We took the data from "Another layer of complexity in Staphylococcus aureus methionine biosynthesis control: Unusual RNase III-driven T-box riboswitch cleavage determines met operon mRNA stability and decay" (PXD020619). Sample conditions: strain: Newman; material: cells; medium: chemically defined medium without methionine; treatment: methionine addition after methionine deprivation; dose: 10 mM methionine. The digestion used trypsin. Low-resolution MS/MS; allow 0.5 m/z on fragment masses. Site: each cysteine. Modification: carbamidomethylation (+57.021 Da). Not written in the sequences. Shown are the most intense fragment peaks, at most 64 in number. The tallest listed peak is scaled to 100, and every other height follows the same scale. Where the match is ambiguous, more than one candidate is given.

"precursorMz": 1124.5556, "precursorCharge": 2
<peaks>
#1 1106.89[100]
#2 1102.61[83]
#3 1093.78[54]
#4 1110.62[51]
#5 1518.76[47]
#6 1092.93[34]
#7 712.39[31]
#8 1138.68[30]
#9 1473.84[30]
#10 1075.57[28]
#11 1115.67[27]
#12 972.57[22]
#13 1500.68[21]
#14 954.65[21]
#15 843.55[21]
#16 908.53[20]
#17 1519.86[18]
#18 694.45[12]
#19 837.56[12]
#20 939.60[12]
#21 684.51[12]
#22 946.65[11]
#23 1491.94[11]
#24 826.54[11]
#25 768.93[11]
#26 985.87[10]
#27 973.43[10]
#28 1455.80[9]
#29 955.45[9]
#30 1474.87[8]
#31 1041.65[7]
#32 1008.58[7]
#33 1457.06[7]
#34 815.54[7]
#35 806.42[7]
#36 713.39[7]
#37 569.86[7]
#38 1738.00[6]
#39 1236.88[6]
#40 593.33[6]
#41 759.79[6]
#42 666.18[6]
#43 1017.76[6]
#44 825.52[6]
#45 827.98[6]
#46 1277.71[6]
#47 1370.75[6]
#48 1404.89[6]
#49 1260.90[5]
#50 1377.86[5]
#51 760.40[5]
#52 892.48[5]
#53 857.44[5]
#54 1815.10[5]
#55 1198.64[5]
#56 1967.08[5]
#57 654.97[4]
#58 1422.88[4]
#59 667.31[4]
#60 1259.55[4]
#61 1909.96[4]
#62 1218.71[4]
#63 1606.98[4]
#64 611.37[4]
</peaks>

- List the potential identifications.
  #1 LTGVFGHPVSDR(+10)ENSMTAGPR(+10) (99%)

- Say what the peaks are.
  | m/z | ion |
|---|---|
| 569.86 | y10 2+ |
| 684.51 | a7 |
| 694.45 | b7-H2O |
| 712.39 | b7 |
| 713.39 | b7 isotope |
| 768.93 | y14 2+ |
| 825.52 | y8-H2O |
| 826.54 | y8-NH3 |
| 837.56 | y15 2+ |
| 843.55 | y8 |
| 908.53 | b9 |
| 939.60 | y17 2+ |
| 946.65 | b18-H2O 2+ |
| 972.57 | y9 |
| 973.43 | y9 isotope |
| 1008.58 | y19-H2O 2+ |
| 1017.76 | y19 2+ |
| 1110.62 | b11 |
| 1115.67 | precursor-H2O 2+ |
| 1138.68 | y10 |
| 1377.86 | a13 |
| 1422.88 | y13-NH3 |
| 1491.94 | a14 |
| 1606.98 | b15 |
| 1738.00 | b16 |
| 1909.96 | b18 |
| 1967.08 | b19 |

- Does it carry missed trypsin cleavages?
  No site was missed.

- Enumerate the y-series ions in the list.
  y8, y9, y10, y14, y15, y17 and y19.

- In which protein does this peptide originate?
  Catalase-like protein (katB, Q9L4S2), residues 8 to 28 (not unique: other genes encoding it, 7).

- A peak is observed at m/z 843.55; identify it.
  mz=843.55; ion=y8; description=the last 8 residues (NSMTAGPR), charge 1+